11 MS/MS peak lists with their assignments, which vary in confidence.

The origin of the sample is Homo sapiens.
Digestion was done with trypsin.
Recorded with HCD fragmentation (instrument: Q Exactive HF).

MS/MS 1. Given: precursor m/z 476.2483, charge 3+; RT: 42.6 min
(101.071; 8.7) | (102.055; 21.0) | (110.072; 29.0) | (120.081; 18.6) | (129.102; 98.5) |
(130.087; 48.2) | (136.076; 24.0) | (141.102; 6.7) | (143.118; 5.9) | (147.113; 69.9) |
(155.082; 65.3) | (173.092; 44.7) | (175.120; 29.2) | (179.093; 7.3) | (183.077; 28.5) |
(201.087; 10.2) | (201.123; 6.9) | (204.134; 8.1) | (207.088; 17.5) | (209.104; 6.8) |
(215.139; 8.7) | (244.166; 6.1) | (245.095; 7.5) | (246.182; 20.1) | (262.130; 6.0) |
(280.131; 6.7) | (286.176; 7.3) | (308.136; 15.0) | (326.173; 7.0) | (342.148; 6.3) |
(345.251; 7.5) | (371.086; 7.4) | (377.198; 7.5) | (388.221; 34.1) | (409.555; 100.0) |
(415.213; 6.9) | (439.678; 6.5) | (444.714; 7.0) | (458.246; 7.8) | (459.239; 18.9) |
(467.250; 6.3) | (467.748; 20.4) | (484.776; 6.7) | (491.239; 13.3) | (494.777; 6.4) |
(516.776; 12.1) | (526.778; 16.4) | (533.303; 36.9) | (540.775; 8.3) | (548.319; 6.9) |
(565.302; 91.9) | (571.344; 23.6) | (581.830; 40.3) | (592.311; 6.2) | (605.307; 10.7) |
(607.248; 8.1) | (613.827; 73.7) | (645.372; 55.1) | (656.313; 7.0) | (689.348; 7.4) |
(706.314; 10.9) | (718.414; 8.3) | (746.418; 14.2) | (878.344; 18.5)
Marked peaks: 102.055: a1, 129.102: y1-18, 130.087: y1-17, 147.113: y1, 173.092: a2, 183.077: b2-18, 201.087: b2, 246.182: y2, 280.131: b3-18, 286.176: y5^2, 326.173: internal PEV, 342.148: internal PPM(+15.99), 345.251: y3, 409.555: y10^3, 484.776: y8-64^2, 516.776: y8^2, 533.303: y9-64^2, 565.302: y9^2, 571.344: y5, 581.830: y10-64^2, 613.827: y10^2, 656.313: internal PPM(+15.99)E(+57.02)K
Sequence: EAPPM(+15.99)E(+57.02)KPEVVK, 45%; EAPPM(+15.99)EK(+57.02)PEVVK, 30%

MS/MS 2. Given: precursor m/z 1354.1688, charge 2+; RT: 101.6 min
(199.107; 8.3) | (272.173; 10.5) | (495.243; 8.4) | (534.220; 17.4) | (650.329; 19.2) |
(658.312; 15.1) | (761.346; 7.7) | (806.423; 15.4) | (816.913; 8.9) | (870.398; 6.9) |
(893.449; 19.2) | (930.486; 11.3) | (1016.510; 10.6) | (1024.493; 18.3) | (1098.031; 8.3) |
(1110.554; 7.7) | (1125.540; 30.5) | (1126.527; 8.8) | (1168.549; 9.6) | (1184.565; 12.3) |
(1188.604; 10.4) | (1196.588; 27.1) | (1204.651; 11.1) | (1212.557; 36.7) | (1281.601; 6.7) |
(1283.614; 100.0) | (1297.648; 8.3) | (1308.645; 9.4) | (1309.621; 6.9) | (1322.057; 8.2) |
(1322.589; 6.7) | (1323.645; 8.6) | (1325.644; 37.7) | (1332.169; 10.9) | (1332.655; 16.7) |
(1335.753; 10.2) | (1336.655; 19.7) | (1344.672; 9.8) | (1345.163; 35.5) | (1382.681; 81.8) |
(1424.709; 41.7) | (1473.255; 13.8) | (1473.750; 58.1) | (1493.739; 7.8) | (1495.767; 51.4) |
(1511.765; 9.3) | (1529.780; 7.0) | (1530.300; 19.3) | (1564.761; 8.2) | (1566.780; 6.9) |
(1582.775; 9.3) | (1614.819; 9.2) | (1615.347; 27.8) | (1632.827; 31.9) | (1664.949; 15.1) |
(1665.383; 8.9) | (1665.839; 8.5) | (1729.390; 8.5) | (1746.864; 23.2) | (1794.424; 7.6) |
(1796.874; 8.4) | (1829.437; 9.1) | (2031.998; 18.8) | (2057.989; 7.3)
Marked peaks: 199.107: internal PT, 534.220: internal PTYGD, 650.329: y5, 806.423: y7, 816.913: y15^2, 893.449: y8, 930.486: y17^2, 1016.510: y19^2, 1024.493: y9, 1098.031: y20^2, 1125.540: y10, 1196.588: y11, 1283.614: y12, 1382.681: y13, 1495.767: y14, 1614.819: y15-18, 1632.827: y15, 1746.864: y16, 2031.998: y19
Sequence: LPTPTYGDLNHLVSATMSGVTTC(+57.02)LR with an M+3 precursor, 90%
Backbone bonds with an ion: 14 of 24
Stretches of unproven order: L1-T5, G7-D8, G19-V20, T21-R25

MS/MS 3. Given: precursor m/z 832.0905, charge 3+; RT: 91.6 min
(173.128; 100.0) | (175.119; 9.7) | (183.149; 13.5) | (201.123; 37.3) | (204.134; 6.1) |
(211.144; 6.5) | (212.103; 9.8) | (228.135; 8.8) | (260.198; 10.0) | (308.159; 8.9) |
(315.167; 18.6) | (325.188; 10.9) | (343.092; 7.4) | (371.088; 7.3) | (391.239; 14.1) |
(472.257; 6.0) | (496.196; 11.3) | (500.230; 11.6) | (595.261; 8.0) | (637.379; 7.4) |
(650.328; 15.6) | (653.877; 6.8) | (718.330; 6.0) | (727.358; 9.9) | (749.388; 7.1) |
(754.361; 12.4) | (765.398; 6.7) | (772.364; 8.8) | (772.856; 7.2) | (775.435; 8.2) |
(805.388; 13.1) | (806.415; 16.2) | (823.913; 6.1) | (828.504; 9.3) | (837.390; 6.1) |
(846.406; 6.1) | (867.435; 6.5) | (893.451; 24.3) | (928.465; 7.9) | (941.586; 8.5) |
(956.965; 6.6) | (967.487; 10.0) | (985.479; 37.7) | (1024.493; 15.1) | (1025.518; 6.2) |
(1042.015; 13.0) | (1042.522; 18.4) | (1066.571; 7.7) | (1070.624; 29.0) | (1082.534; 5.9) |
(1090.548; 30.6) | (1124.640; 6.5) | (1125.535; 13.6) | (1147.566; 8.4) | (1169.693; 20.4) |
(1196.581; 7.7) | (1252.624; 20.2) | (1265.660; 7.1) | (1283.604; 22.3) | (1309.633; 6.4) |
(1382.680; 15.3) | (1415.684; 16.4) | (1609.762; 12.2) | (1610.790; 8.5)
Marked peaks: 173.128: a2, 183.149: internal PL-28, 201.123: b2, 211.144: internal PL, 212.103: internal NP, 228.135: internal IN, 260.198: y2, 315.167: b3, 325.188: internal INP, 391.239: y3, 472.257: internal PLGGF, 637.379: y5, 650.328: b12^2, 805.388: y13^2, 846.406: y14-17^2, 928.465: y15^2, 956.965: y16^2, 967.487: y8, 985.479: y17^2, 1042.015: y18^2, 1042.522: y18^2 M+1, 1066.571: y9, 1090.548: y19^2, 1147.566: y20^2, 1252.624: y11, 1415.684: y12, 1609.762: y13, 1610.790: b15-18
Sequence: SINPLGGFVH(+57.02)YGEVTNDFVMLK, 75%

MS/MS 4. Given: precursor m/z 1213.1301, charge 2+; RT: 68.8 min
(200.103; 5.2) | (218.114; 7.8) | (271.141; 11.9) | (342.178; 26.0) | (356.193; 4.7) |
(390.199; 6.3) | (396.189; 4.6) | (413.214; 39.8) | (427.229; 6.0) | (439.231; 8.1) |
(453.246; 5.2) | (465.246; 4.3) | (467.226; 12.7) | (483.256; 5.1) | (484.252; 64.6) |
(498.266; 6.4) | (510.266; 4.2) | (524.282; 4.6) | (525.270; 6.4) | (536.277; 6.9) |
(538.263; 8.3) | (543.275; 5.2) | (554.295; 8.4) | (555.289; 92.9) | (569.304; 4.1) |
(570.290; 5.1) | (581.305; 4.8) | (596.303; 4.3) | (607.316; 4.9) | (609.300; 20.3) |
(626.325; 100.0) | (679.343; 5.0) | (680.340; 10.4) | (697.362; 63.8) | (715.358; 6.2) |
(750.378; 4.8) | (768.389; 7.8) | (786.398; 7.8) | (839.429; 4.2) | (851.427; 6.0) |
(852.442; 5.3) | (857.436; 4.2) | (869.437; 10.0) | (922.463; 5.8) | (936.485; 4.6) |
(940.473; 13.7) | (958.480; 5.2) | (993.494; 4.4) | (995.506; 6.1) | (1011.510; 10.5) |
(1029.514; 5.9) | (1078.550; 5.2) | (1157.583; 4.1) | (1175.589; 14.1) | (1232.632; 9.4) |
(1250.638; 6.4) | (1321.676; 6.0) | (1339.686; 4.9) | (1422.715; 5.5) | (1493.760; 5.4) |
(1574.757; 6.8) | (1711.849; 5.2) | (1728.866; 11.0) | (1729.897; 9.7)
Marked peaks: 200.103: b2, 218.114: y2, 271.141: b3, 342.178: b4, 390.199: y4, 413.214: b5, 483.256: internal PAAAAT, 484.252: b6, 543.275: internal PTTAAT, 555.289: b7, 626.325: b8, 679.343: b9-18, 697.362: b9, 936.485: b12, 1078.550: b14, 1157.583: y13-18, 1175.589: y13, 1232.632: b16-18, 1250.638: b16, 1711.849: y20-17, 1728.866: y20
Sequence: (+57.02)-AAAAAAAAAPAAAATAPTTAATTAATAAQ, 40%

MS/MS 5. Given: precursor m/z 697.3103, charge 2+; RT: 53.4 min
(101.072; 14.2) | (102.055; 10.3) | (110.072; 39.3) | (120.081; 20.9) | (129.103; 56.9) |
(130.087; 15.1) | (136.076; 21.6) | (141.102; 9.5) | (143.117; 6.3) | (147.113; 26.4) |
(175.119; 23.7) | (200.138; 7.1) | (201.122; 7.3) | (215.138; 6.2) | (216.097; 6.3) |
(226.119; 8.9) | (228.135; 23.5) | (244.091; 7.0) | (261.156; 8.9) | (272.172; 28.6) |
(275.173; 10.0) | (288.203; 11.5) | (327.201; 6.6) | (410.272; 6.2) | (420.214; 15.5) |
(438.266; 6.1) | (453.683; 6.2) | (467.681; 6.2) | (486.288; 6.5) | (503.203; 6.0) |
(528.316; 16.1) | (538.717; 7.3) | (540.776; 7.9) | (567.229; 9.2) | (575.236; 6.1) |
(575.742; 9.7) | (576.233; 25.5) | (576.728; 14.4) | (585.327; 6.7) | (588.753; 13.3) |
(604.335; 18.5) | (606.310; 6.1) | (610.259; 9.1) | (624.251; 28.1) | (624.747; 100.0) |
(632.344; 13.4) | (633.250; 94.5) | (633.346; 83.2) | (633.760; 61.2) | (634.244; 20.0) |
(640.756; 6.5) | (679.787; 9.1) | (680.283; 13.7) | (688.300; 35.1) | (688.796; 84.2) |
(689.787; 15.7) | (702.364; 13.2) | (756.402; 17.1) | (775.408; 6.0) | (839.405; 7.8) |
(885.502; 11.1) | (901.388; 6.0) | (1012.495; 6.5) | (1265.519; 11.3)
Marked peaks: 129.103: y1-18, 130.087: y1-17, 136.076: immonium Y, 147.113: y1, 200.138: a2, 228.135: b2, 261.156: y2, 327.201: b3, 575.236: y10-17^2, 688.300: p-18^2, 688.796: p-17^2
Sequence: INVYYNEAAGNK, carrying a calcium ion in place of two protons (+37.947 Da) at an undetermined site, 40%

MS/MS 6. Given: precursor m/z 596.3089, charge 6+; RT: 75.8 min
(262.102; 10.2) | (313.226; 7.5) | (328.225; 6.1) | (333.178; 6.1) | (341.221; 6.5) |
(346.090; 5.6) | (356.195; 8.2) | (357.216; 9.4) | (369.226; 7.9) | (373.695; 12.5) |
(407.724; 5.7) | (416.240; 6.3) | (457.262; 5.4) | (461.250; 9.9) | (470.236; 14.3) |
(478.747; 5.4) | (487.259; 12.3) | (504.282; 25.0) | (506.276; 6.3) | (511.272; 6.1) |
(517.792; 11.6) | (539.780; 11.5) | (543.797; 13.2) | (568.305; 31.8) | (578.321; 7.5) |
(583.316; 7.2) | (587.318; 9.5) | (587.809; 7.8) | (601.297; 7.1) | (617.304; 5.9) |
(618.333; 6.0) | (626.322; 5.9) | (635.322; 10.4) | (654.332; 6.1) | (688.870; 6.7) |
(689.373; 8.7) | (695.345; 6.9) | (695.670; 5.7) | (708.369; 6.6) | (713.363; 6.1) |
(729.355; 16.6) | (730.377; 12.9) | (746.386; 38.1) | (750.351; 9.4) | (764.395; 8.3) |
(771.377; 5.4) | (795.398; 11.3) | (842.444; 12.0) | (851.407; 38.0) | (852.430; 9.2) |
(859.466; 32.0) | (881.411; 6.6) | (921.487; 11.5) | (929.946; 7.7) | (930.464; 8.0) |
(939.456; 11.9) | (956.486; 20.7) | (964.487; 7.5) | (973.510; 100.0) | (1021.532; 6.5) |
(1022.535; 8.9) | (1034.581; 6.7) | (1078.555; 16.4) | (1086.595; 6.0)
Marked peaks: 341.221: y3, 461.250: b9^2, 511.272: y8-17^2, 517.792: b10^2, 568.305: y9^2, 617.304: y10-17^2, 654.332: b6, 688.870: b13^2, 689.373: b13^2 M+1, 695.345: y17^3, 771.377: y12^2, 921.487: b9, 929.946: y15^2, 1021.532: y8-17, 1034.581: b10
Sequence: KPGYHAPVALLNDIPQSTEQYDPFAEH(+57.02)RPPK, 25%; KPGYHAPVALLNDIPQSTEQYDPFAE(+57.02)HRPPK, 10%

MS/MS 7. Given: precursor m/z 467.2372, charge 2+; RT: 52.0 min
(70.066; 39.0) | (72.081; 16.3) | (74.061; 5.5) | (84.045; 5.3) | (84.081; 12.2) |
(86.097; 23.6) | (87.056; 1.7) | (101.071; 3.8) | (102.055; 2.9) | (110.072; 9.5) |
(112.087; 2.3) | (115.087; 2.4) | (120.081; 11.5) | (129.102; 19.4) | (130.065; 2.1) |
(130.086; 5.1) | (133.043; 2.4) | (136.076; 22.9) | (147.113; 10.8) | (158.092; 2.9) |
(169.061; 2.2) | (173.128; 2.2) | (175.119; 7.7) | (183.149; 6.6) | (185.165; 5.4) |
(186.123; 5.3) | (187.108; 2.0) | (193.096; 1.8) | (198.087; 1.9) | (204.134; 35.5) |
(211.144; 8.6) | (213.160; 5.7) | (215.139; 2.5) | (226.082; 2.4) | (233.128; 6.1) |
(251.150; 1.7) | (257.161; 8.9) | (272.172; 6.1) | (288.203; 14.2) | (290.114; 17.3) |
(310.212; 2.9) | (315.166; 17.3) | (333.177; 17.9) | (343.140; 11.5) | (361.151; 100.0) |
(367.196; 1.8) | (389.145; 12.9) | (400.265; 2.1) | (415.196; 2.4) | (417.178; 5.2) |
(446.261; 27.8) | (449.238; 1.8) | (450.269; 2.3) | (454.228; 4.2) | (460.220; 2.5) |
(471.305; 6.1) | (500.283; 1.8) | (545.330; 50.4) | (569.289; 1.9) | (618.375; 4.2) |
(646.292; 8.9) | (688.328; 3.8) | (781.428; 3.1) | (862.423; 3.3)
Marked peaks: 72.081: immonium V, 84.045: immonium E-18, 84.081: immonium K-17, 86.097: immonium L/I, 102.055: immonium E, 129.102: y1-18, 130.086: y1-17, 136.076: immonium Y, 147.113: y1, 169.061: b2, 186.123: y2-18, 187.108: y2-17, 198.087: a3, 204.134: y2, 226.082: b3, 315.166: y3-18, 333.177: y3, 361.151: a4, 389.145: b4, 417.178: internal D(-18.01)GYV, 446.261: y4, 545.330: y5, 862.423: y8
Sequence: AD(-18.01)GYVLEGK, 90%
Backbone bonds with an ion: 8 of 8
Stretches of unproven order: none

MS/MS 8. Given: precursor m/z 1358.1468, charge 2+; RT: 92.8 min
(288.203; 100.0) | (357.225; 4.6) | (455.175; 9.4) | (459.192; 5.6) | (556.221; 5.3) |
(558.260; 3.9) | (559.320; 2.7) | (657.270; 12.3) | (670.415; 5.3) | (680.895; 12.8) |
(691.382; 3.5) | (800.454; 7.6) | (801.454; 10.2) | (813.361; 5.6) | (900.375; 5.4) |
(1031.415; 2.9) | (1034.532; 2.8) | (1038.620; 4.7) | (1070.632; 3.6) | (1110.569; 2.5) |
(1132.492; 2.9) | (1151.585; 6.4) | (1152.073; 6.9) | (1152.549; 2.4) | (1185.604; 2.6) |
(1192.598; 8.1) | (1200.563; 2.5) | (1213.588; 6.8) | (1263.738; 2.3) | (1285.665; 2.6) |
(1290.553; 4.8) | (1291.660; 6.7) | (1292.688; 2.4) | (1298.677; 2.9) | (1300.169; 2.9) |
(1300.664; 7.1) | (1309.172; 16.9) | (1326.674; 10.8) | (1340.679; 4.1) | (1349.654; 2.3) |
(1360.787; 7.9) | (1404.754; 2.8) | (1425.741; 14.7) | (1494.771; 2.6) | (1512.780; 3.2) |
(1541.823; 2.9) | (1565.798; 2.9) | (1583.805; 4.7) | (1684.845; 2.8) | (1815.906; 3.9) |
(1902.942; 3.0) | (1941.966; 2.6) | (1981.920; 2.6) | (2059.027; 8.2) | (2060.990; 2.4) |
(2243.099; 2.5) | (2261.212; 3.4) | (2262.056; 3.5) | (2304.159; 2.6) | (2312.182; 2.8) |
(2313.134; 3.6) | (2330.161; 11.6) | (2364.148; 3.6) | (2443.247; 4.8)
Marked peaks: 288.203: y2, 357.225: y3-98, 559.320: y5-98, 1034.532: y10-98, 1132.492: y10, 1151.585: y22-98^2, 1192.598: y12-98, 1200.563: y22^2, 1213.588: b11, 1290.553: y12, 1291.660: y13-98, 1298.677: a12, 1309.172: p-98^2, 1326.674: b12, 1349.654: p-17^2, 1404.754: y14-98, 1425.741: b13, 1494.771: b14-18, 1512.780: b14, 1541.823: y15-98, 1565.798: b15-18, 1583.805: b15, 1684.845: b16, 1815.906: b17, 1902.942: b18, 1941.966: b19-18, 1981.920: y18, 2059.027: b20, 2243.099: b22-18, 2330.161: b23-98, 2443.247: b24-98
Sequence: LTTPTYGDLNHLVSATMSGVTTS(+79.97)LR, 75%; LTTPTYGDLNHLVSATMSGVTT(+79.97)SLR, 10%

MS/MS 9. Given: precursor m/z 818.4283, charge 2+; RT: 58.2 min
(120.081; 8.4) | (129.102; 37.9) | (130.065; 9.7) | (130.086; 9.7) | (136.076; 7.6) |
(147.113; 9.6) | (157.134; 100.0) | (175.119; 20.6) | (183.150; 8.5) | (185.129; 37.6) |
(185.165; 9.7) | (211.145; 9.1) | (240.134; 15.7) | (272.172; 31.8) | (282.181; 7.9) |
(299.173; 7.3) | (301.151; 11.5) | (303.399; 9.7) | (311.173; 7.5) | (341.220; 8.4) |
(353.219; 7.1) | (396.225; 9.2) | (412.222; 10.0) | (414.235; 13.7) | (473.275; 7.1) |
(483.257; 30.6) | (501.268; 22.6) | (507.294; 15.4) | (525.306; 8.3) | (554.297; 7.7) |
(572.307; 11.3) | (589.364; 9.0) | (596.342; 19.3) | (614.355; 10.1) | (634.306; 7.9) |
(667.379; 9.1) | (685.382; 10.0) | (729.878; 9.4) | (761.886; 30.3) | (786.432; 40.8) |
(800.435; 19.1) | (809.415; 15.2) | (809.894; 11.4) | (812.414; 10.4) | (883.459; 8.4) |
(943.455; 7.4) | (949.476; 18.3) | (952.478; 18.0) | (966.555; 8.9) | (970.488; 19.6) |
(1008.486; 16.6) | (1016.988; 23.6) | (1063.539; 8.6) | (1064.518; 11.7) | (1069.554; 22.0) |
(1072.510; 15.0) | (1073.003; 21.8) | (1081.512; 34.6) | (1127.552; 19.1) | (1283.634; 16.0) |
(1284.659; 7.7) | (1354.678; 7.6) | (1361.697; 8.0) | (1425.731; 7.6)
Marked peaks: 129.102: y1-18, 130.086: y1-17, 147.113: y1, 183.150: a2, 211.145: b2, 282.181: b3, 353.219: b4, 761.886: y15^2, 786.432: p-64^2, 809.415: p-18^2, 943.455: b10, 1127.552: y10, 1283.634: y12, 1354.678: y13, 1425.731: y14
Sequence: LPAAGVGDM(+31.99)VM(+15.99)ATVKK, 40%

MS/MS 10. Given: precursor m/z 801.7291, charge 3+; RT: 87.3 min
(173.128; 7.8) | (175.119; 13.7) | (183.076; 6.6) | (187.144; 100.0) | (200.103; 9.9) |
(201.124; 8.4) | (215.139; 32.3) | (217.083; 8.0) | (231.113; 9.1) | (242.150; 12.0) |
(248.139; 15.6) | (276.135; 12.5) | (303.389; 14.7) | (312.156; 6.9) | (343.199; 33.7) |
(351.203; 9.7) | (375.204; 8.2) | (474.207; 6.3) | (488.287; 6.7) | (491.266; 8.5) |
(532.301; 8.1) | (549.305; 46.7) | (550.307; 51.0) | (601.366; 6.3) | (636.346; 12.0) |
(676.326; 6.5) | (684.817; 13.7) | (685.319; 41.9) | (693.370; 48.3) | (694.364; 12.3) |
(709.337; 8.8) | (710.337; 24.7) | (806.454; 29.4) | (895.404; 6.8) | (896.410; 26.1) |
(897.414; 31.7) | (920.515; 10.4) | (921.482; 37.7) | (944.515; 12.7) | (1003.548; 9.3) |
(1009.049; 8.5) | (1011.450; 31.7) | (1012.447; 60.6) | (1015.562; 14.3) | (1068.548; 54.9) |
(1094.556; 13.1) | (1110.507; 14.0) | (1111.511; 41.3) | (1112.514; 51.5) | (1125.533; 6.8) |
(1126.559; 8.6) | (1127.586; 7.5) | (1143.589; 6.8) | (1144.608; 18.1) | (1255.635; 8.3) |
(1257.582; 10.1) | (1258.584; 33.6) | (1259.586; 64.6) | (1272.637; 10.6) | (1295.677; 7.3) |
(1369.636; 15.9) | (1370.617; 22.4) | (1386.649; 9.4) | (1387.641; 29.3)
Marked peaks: 175.119: y1, 488.287: y4, 601.366: y5, 694.364: b13-18^2, 897.414: y7, 1257.582: y10
Sequence: DARGYLQALASKMTEELEALR, carrying a calcium ion in place of two protons (+37.947 Da) at an undetermined site, 40%

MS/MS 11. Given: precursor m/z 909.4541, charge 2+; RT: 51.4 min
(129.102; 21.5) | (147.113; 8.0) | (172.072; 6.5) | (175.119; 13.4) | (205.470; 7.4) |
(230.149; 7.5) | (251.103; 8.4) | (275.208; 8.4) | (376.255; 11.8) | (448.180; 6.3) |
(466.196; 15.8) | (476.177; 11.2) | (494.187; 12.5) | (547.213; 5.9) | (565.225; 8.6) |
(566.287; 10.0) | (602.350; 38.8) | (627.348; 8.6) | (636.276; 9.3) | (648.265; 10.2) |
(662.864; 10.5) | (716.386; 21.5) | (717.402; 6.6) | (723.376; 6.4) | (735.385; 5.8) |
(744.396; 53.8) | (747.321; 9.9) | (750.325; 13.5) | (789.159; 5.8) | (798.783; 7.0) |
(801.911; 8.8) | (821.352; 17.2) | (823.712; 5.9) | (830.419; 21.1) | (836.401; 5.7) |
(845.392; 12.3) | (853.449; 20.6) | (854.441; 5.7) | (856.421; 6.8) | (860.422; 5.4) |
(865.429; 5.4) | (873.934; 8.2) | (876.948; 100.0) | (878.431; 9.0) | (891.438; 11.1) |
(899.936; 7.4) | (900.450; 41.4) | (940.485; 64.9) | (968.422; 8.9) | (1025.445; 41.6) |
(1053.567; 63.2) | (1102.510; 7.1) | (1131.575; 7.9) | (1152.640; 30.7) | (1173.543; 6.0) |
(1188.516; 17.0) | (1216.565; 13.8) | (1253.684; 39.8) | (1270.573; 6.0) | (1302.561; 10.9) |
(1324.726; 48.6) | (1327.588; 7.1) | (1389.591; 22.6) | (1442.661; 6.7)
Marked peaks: 129.102: y1-18, 147.113: y1, 230.149: internal TK, 275.208: y2, 376.255: y3, 466.196: a5, 476.177: b5-18, 494.187: b5, 547.213: b6-18, 565.225: b6, 602.350: y5, 627.348: y11^2, 648.265: b7-18, 662.864: y12^2, 716.386: y6, 735.385: y13-18^2, 744.396: y13^2, 801.911: y14^2, 830.419: y15^2, 836.401: b16^2, 853.449: y7, 860.422: b9-18, 865.429: y16-17^2, 873.934: y16^2, 878.431: b9, 900.450: p-18^2, 940.485: y8, 1053.567: y9, 1102.510: b11, 1152.640: y10, 1216.565: b12, 1253.684: y11, 1324.726: y12, 1442.661: b14
Sequence: ASGN(+0.98)YATVISHNPETKK, 99%
Backbone bonds with an ion: 15 of 16
Stretches of unproven order: P13-E14